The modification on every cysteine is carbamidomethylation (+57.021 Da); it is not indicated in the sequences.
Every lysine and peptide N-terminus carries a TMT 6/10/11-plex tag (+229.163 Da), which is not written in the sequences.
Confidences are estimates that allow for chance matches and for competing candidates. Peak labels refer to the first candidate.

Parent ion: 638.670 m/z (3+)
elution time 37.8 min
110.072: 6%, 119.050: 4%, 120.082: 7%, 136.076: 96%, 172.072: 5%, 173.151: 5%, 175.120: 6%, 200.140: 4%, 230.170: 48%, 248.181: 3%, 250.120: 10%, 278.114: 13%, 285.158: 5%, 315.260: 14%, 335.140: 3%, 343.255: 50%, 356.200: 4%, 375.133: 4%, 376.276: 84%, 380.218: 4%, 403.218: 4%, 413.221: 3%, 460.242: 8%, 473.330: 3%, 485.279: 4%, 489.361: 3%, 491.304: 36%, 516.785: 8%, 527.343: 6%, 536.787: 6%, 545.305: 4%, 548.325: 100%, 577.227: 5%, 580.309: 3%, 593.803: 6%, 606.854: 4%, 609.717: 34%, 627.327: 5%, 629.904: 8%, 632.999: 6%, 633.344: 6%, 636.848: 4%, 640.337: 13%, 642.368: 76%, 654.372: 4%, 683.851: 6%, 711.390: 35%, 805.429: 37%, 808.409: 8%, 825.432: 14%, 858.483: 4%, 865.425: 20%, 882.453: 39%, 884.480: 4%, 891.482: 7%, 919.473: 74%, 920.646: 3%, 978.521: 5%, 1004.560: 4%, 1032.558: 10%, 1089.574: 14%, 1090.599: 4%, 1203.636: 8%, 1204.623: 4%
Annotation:
376.276 y1
491.304 y2
548.325 y3
711.390 y4
356.200 y4(2+)
825.432 y5
413.221 y5(2+)
882.453 y6
343.255 b1
527.343 b3
642.368 b4
805.429 b5
919.473 b6
1032.558 b7
1089.574 b8
808.409 y5-NH3
865.425 y6-NH3
315.260 a1
891.482 a6
1004.560 a7
632.999 p-NH3(3+)
172.072 internal-GN
250.120 internal-YN-CO
278.114 internal-YN
285.158 internal-NLG
577.227 internal-PSDYN
136.076 imm Y
230.170 tag ion
Assignment: IPSDYNLGNYGDK (0.99)
Mods: only the fixed ones
Monoisotopic mass: 1912.9936 Da
Share of listed intensity explained: 80%
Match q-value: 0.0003
From protein: Leucine-rich repeat-containing protein 7 (Lrrc7, Q80TE7)
Position in protein: 1231-1243
Observed mass: 1912.988 Da

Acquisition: Sample: Mus musculus. Sample details: material: brain; tmt mix: wobbler and wild type; fraction: 12. Digestion: trypsin. Spectrometer: Q Exactive.